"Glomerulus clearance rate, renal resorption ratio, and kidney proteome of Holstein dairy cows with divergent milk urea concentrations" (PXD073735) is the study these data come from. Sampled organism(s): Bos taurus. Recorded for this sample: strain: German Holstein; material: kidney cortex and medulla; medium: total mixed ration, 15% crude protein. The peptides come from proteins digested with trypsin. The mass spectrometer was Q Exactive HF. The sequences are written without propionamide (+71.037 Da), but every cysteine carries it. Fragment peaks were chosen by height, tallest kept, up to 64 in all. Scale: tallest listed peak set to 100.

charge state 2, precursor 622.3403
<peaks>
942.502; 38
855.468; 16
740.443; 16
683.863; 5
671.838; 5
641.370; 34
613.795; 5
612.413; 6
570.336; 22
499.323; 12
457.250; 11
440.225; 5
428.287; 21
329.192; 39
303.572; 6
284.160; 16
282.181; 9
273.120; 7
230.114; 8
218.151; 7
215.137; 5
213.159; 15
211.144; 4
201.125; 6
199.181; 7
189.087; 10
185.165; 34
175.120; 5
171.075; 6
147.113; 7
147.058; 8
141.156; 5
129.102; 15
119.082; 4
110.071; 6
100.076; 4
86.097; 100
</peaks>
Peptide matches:
1) STISDVALQPGR | 90%
Elemental formula: C52H90N16O19
Theoretical neutral mass: 1242.6568 Da
Error: +7.4 ppm
Intensity explained: 62%
Bond coverage: 9 of 11
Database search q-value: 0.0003
From protein: Heme A synthase COX15 (COX15, Q08DG6)
Residues: 47-58
Measured neutral mass: 1242.666 Da
Peptide ends: one end was not made by the enzyme
Stretches of unproven order: S1-T2, P10-G11
Ions assigned: 86.097 [immonium L/I], 171.075 [b2-H2O+], 175.120 [y1+], 189.087 [b2+], 201.125 [internal IS], 215.137 [internal TI], 284.160 [b3-H2O+], 329.192 [y3+], 440.225 [y4-NH3+], 457.250 [y4+], 570.336 [y5+], 641.370 [y6+], 740.443 [y7+], 855.468 [y8+], 942.502 [y9+]